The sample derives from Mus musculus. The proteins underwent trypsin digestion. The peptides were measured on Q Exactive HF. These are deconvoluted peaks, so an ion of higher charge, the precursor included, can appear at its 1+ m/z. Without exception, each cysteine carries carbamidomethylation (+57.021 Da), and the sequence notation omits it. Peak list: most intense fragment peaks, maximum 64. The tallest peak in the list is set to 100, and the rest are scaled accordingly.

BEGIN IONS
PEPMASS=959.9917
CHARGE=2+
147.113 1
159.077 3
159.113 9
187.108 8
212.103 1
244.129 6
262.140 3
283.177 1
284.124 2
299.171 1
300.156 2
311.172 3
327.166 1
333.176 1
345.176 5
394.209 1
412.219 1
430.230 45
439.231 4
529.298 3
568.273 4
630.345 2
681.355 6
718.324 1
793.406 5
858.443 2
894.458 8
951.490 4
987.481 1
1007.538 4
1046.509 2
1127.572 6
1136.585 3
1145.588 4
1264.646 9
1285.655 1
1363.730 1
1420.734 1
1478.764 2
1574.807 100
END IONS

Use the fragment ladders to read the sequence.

Neutral mass 1917.969 Da (precursor m/z 959.9917, 2+).

Starting from water plus a proton (19.018), the y series reads from the C-terminus:
y1 147.113: +128.095 = K
y2 262.140: +115.027 = D
y3 333.176: +71.036 = A
y4 430.230: +97.054 = P
y5 529.298: +99.068 = V
y6 630.345: +101.047 = T
y7 793.406: +163.061 = Y
y8 894.458: +101.052 = T
y9 1007.538: +113.080 = L/I
y10 1136.585: +129.047 = E
y11 1264.646: +128.061 = Q
y ion 1420.734: +156.088 = a gap (could be R, or G + V, in either order)
y ion 1574.807: +154.073 = a gap (could be G + P, in either order)
MH+ exceeds the last y ion by 344.17, corresponding to a stretch of undetermined residues

We read the b series from the N-terminus, starting from a proton (1.007):
b2 187.108: +186.101 = a gap (could be S + V, in either order)
b3 244.129: +57.021 = G
b4 345.176: +101.047 = T

So far the sequence reads <gap 186.101>GT<gap 154.073><gap 156.088>QELTYTVPADK, with masses in place of the unread parts. Mass does not tell L from I, so L stands for either.

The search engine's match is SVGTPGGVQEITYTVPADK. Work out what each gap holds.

186.101 = SV (calculated 186.100)
154.073 = PG (calculated 154.074)
156.088 = GV (calculated 156.090)
The whole peptide comes to 1917.968 Da, against 1917.969 measured.

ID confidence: confident
Annotated peaks: y15 = 1574.807; y4 = 430.230; y11 = 1264.646; a2 = 159.113; y8 = 894.458; b2 = 187.108; b3 = 244.129; b4 = 345.176; y7 = 793.406; y9 = 1007.538; int PGGVQE = 568.273; int PGGVQ = 439.231; int PGGV = 311.172; y5 = 529.298; y2 = 262.140; int GT = 159.077; y10 = 1136.585; y6 = 630.345; int PAD = 284.124; int PGG = 212.103; y13 = 1420.734; b4-18 = 327.166; y4-18 = 412.219; y1 = 147.113; y3 = 333.176